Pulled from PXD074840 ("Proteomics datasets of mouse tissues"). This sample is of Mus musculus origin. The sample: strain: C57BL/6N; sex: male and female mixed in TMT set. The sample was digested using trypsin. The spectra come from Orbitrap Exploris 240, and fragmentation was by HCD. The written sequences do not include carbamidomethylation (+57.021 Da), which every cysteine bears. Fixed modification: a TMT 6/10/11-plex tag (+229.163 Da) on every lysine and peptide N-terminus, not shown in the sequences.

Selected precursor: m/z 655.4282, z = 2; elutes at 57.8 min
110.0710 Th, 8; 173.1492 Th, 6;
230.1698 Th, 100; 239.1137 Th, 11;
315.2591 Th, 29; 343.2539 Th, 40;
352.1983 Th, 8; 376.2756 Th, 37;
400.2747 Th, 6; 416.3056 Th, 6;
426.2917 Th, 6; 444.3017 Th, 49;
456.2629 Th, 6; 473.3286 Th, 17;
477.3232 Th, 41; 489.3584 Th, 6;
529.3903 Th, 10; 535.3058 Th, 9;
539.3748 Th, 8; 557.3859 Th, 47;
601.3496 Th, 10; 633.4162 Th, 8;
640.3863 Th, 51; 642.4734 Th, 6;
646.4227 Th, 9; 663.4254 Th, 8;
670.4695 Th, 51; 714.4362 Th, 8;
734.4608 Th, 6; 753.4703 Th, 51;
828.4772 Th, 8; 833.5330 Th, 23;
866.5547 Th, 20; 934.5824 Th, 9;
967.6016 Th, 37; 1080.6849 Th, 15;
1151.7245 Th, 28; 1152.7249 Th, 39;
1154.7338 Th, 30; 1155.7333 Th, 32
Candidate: LTILYTK
Match confidence: secure
Close rivals: -
Monoisotopic mass: 1308.8423 Da
Precursor mass error: -0.3 ppm
Explained intensity: 70%
Bonds covered: 6 of 6
Residues the ladder does not order: none
Peaks accounted for: tag ion (230.1698), a1 (315.2591), b1 (343.2539), y1 (376.2756), a2 (416.3056), b2-H2O (426.2917), b2 (444.3017), y2 (477.3232), a3 (529.3903), b3-H2O (539.3748), b3 (557.3859), y3 (640.3863), a4 (642.4734), prec-H2O^2+ (646.4227), b4 (670.4695), y4 (753.4703), b5 (833.5330), y5 (866.5547), b6 (934.5824), y6 (967.6016)
Probable second peptide in the scan: SGNIINMSSVASSIK (3+, m/z 656.04): y2 (489.3584), b4 (601.3496), y4 (663.4254), b5 (714.4362), y5 (734.4608), b6 (828.4772)